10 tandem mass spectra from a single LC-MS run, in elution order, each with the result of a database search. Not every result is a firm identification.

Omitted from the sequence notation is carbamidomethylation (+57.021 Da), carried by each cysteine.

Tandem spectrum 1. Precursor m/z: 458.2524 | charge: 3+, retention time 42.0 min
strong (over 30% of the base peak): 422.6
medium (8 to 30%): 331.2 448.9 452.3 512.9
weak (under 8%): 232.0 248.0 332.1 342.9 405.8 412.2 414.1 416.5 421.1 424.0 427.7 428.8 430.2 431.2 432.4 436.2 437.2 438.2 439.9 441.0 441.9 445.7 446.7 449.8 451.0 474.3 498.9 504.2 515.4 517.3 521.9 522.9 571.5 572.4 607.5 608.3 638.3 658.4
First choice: KLQEELDSVVGR (confidence 0.90)
Modified residues: none | Mass error: -0.3 ppm | Bond coverage: 2 of 11 | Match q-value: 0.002
Fragment annotation:
y3 331.2
precursor-H2O+++ 452.3
b9-H2O++ 512.9
b9++ 521.9
b10++ 571.5

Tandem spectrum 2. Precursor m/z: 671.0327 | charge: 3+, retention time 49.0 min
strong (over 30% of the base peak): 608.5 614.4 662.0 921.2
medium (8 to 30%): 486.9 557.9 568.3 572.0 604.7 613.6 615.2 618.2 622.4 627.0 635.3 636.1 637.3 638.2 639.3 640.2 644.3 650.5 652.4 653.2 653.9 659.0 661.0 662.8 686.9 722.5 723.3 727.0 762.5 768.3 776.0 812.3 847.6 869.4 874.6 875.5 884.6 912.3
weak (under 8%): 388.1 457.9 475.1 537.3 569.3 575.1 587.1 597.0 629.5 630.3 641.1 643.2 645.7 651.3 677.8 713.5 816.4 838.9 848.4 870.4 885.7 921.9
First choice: GTSAAVVVLAMAASFLAVSVF (confidence 0.55)
Fragment annotation:
b5 388.1
b7-H2O 568.3
b7-H2O 13C 569.3
b13++ 572.0
y6 635.3
y8 or b10 869.4

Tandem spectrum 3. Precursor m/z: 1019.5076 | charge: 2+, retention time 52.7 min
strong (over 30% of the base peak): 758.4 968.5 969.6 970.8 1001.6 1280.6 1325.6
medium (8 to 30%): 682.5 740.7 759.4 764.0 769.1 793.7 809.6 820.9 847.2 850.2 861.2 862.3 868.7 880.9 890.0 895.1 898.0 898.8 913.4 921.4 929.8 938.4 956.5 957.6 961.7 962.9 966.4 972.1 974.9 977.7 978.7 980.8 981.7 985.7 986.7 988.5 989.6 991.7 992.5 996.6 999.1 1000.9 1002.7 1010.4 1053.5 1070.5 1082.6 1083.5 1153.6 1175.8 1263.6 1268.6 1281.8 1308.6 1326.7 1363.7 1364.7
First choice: IEQDNLGDANPLPSQELGK (confidence 0.90)
Modified residues: none | Mass error: -0.4 ppm | Bond coverage: 6 of 18 | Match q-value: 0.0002
Fragment annotation:
y7 758.4
y7 13C 759.4
b9-H2O 938.4
b9 956.5
b9 13C 957.6
y9 968.5
y9 13C 969.6
precursor-H2O++ 1010.4
b10 1070.5
y10 1082.6
y10 13C 1083.5
y11 1153.6
b12-NH3 1263.6
y12 1268.6
b12 1280.6
b12 13C 1281.8
y13 1325.6
y13 13C 1326.7

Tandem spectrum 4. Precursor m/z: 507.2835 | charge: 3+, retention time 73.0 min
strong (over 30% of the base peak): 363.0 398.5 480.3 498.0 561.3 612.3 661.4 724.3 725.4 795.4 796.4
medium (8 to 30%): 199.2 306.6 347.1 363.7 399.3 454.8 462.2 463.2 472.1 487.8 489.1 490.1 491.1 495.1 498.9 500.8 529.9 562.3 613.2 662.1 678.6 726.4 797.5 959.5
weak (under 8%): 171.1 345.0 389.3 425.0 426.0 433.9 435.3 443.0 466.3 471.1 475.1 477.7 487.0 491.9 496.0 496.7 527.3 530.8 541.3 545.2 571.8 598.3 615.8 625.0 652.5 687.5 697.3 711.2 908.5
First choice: VVVDQALAYVDSLK (confidence 0.70); VVVDQAIAYVDSLK (confidence 0.30)
The sequence fits with Ile and with Leu.
Fragment annotation for the leading candidate:
a2 171.1
b2 199.2
b6++ 306.6
y3 347.1
b7++ 363.7
y7++ or b8++ 398.5
y8++ 454.8
y4 462.2
y4 13C 463.2
b9++ 480.3
b10++ 529.9
b5 541.3
y5 561.3
y5 13C 562.3
b6 612.3
b6 13C 613.2
y12++ 661.4
b13-H2O++ 678.6
b13++ 687.5
y6 724.3
y7 795.4
y8 908.5
b9 959.5

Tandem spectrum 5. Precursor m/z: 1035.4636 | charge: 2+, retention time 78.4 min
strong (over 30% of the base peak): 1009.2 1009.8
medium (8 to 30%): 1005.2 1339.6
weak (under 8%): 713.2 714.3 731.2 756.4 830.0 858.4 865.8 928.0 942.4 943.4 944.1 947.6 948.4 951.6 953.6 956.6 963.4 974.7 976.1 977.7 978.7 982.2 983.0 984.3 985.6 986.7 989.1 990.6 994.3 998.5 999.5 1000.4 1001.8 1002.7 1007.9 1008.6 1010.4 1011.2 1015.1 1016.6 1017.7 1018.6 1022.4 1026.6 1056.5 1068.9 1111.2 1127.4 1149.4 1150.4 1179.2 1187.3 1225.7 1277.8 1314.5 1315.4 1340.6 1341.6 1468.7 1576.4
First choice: ASGQGSNEPDANWFDLFSK (confidence 0.90)
Modified residues: none | Mass error: -0.0 ppm | Bond coverage: 4 of 18 | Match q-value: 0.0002
Fragment annotation:
y7 942.4
y17++ 956.6
y9 1127.4
y11 1339.6
y11 13C 1340.6

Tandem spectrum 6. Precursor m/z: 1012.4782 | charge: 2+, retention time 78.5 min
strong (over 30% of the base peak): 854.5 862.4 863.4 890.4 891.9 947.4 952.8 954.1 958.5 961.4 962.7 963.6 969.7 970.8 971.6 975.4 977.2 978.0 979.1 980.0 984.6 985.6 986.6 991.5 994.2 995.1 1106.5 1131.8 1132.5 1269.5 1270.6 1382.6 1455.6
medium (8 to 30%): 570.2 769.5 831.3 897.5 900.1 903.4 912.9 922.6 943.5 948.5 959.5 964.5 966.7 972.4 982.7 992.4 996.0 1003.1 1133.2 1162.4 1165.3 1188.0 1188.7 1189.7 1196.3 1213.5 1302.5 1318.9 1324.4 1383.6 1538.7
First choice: ENGIEVLYEDPVEAFDGK (confidence 0.90)
Modified residues: none | Mass error: -0.2 ppm | Bond coverage: 4 of 17 | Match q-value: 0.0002
Fragment annotation:
y8 862.4
y8 13C 863.4
y10 1106.5
b10 1162.4
y11 1269.5
y11 13C 1270.6
y12 1382.6
y12 13C 1383.6

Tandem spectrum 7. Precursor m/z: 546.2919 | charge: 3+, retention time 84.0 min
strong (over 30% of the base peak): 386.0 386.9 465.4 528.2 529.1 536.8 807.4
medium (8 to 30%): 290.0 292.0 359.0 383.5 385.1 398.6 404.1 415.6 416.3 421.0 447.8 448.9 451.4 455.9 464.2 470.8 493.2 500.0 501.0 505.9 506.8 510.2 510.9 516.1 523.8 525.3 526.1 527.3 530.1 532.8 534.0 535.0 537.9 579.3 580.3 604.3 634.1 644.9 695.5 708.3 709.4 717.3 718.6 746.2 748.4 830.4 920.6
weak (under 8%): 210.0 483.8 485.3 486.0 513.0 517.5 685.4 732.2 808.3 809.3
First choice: M[+15.9949]TLNQLLVELDGFK (confidence 0.90)
Modified residues: oxidation on M1 | Mass error: -0.2 ppm | Bond coverage: 5 of 13 | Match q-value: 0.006
Fragment annotation:
b8++ 465.4
y9++ 517.5
y5 579.3
b5 604.3
y6 708.3
b6 717.3
y7 807.4
y7 13C 808.3
b7 830.4
y8 920.6

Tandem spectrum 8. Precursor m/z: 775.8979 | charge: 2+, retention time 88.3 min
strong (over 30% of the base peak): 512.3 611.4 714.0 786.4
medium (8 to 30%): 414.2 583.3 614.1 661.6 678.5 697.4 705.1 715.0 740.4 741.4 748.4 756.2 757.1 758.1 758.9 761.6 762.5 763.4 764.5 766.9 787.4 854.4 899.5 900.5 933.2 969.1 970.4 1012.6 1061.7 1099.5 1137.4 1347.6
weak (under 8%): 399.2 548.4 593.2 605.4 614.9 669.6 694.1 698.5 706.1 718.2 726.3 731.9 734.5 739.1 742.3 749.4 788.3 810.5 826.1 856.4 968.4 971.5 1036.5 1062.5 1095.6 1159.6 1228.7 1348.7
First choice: DIYFSDLPWPIGK (confidence 0.90)
Modified residues: none | Mass error: -0.3 ppm | Bond coverage: 6 of 12 | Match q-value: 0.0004
Fragment annotation:
y4 414.2
y5-NH3 583.3
y6 697.4
y6 13C 698.5
b6 741.4
precursor-H2O++ 766.9
y7 810.5
b7 854.4
y9 1012.6
b9 1137.4
y10 1159.6
b11 1347.6
b11 13C 1348.7

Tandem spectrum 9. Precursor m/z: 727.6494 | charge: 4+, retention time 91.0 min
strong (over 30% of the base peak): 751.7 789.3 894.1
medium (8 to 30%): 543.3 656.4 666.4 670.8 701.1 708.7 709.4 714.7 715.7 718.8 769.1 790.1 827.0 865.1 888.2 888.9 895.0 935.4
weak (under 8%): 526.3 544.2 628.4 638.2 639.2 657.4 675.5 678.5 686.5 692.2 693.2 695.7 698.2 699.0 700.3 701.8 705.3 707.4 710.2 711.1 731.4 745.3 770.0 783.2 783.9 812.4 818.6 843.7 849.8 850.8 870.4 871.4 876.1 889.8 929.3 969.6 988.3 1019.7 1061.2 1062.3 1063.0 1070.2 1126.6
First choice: DLSNLIKPEDM[+15.9949]VTSEHLVTLLSIVPK (confidence 0.99)
Modified residues: oxidation on M11 | Mass error: +0.4 ppm | Bond coverage: 7 of 25 | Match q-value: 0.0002
Fragment annotation:
y5 or b5 543.3
y6 or b6 656.4
y13++ 718.8
y20+++ or b20+++ 751.7
y14++ 769.1
y21+++ or b21+++ 789.3
y22+++ 827.0
y23+++ 865.1
b24+++ 888.9
y24+++ 894.1
y9 969.6

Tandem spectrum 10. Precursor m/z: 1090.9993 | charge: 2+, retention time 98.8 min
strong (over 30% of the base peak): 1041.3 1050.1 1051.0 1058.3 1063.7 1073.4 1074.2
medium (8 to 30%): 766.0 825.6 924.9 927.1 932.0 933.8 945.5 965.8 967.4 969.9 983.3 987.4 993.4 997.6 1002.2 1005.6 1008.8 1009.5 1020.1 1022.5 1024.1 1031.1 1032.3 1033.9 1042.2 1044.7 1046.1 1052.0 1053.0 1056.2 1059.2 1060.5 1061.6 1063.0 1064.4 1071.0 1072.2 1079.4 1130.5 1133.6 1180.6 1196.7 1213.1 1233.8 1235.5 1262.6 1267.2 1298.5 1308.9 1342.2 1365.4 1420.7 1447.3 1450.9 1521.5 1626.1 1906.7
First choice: AAGDPFTDEFFEAFQAVYR (confidence 0.90)
Modified residues: none | Mass error: -0.5 ppm | Bond coverage: 5 of 18 | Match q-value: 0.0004
Fragment annotation:
y15++ 933.8
y8 983.3
y17++ 1020.1
b10 1051.0
b10 13C 1052.0
y9 1130.5
y12 1521.5

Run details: For digestion, trypsin was used. The experiment used CID for fragmentation. Fragment tolerance: 0.5 m/z.